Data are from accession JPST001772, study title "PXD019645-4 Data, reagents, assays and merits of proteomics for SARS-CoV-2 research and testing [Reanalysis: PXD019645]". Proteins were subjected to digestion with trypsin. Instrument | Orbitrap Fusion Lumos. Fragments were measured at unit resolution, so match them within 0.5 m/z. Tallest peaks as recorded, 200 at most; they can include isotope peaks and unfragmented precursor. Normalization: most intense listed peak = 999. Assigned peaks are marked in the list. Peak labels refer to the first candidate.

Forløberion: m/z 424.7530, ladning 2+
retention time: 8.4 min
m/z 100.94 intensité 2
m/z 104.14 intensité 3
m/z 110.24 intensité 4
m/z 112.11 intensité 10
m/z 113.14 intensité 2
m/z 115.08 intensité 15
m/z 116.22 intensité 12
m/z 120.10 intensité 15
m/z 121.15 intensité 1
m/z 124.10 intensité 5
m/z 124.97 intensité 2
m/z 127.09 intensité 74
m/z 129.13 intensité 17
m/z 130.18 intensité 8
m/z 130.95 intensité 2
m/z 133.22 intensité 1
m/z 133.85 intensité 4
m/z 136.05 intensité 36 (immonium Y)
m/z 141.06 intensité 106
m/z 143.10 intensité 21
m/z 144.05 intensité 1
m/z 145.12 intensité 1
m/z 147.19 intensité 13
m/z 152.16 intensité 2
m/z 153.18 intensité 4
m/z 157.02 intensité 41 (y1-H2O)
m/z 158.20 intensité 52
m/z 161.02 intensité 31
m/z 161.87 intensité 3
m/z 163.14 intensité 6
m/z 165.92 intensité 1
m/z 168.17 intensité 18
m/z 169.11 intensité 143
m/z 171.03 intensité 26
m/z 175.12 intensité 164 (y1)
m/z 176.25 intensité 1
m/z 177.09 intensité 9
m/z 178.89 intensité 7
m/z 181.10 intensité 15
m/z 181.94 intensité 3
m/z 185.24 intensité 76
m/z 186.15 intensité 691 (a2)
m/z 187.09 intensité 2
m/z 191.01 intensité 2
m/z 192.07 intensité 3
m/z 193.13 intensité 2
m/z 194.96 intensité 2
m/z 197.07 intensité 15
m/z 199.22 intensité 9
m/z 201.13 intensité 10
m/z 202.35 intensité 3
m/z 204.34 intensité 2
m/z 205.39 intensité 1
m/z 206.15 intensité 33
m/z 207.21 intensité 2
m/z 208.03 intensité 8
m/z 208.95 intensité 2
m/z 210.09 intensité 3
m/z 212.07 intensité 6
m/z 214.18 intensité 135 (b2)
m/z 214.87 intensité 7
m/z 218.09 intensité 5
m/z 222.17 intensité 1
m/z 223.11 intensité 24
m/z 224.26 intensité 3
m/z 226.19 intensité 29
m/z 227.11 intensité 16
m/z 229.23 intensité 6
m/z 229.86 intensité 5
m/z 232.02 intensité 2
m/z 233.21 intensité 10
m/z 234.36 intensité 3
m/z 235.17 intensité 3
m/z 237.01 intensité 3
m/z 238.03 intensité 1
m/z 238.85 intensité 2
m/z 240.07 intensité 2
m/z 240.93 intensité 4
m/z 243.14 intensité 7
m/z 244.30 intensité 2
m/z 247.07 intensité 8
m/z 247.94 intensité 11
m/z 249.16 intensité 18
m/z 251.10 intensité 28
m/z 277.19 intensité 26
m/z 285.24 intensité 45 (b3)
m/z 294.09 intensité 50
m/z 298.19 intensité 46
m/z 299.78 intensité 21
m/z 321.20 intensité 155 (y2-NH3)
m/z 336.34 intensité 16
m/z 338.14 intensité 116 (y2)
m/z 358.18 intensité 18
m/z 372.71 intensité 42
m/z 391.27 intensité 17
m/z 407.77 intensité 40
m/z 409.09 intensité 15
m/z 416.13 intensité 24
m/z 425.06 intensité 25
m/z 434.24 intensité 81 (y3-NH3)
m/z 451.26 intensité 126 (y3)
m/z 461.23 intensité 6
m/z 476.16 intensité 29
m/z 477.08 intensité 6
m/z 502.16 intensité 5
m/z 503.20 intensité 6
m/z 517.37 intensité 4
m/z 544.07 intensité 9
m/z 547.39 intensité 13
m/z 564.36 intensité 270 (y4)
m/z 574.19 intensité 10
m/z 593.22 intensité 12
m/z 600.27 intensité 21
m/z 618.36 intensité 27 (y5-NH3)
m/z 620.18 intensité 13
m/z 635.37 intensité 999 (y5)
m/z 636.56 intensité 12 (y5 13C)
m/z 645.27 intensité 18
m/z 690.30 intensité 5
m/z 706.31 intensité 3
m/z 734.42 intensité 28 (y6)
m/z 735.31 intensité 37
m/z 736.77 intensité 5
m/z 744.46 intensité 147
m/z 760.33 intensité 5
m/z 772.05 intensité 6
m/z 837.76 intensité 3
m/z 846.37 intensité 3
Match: NVALLYR
Assignment confidence: 0.98
Modifications: none
Formula: C39H65N11O10
Calculated mass: 847.4916 Da
Precursor error: -0.2 ppm
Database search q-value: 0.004
Measured neutral mass: 847.491 Da
Order taken from the database: none